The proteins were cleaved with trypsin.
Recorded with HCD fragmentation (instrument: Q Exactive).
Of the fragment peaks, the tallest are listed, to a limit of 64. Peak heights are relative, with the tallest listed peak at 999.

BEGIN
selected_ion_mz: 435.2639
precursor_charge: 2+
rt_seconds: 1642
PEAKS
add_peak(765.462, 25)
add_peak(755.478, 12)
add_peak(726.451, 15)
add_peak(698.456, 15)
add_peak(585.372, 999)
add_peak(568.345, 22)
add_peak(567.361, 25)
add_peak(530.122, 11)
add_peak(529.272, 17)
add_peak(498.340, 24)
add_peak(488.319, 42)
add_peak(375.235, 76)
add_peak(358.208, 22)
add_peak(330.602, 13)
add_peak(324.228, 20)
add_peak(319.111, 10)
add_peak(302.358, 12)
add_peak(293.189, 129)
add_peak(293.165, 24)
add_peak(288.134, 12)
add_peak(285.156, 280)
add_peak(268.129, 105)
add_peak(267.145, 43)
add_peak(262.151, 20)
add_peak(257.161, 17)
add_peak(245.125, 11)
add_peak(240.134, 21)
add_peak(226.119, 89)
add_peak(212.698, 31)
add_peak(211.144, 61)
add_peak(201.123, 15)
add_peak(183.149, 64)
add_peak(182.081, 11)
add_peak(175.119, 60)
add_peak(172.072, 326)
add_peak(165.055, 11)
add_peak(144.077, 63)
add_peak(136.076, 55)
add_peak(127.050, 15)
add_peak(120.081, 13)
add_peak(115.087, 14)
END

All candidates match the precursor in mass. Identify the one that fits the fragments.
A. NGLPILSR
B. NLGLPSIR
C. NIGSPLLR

Option A, NGLPILSR. Totals of matched b and y ions: 10 for A, 6 for B and 6 for C.

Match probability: 99%
Fragment ions: 585.372 [y5] | 172.072 [b2] | 285.156 [b3] | 293.189 [y5^2] | 268.129 [b3-NH3] | 375.235 [y3] | 183.149 [internal LP-CO] | 144.077 [a2] | 211.144 [internal LP] | 175.119 [y1] | 267.145 [b3-H2O] | 488.319 [y4] | 567.361 [y5-H2O] | 358.208 [y3-NH3] | 568.345 [y5-NH3] | 324.228 [internal LPI] | 262.151 [y2] | 257.161 [a3] | 698.456 [y6] | 201.123 [internal LS] | 755.478 [y7] | 245.125 [y2-NH3]